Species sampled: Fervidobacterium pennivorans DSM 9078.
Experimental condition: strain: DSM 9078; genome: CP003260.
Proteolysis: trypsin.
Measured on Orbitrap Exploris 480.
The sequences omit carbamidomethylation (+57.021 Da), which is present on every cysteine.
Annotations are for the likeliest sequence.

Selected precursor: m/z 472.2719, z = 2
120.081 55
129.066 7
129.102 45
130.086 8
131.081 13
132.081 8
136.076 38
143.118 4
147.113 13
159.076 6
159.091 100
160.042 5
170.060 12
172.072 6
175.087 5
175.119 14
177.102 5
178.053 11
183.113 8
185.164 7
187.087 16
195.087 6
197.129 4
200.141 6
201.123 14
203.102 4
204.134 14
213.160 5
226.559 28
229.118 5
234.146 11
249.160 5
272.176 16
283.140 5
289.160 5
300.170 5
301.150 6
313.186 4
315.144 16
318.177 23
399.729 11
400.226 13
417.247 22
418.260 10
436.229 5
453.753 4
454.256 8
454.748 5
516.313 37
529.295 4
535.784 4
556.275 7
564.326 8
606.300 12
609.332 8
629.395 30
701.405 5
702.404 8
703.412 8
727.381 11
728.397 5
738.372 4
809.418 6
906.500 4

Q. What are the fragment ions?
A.
147.113	y_1
204.134	y_2
318.177	y_3
417.247	y_4
516.313	y_5
629.395	y_6
129.066	b_2
315.144	b_3
129.102	y_1-H2O
130.086	y_1-NH3
301.150	y_3-NH3
399.729	y_7-NH3++
313.186	int. VVN
159.091	immonium W

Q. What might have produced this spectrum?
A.
1. GAWIVVNGK	firm, 99%

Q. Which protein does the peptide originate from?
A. 8-amino-7-ketopelargonate synthase (Ferpe_1636, H9UDV1), residues 31 to 39.

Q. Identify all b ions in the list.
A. b2 and b3.

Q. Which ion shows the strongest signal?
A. m/z 159.091 corresponds to immonium W, i.e. the immonium ion of tryptophan.